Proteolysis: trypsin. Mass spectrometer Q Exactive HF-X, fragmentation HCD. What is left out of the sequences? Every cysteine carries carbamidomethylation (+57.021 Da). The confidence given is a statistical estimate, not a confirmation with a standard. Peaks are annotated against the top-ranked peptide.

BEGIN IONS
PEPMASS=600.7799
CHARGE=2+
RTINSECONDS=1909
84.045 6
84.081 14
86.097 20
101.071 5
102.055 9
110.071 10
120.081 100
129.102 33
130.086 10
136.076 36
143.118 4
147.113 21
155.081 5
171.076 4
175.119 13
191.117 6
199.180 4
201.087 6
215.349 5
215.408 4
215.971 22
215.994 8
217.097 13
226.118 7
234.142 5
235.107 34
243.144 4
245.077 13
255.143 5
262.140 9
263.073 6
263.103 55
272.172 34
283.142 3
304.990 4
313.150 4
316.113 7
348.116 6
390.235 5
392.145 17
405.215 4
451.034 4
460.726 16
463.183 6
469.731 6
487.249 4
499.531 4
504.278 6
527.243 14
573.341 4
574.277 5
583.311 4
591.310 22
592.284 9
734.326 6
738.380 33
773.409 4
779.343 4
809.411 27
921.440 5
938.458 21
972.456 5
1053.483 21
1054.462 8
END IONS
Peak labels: none made
Proposed sequence: not identified
Observed mass: 1199.545 Da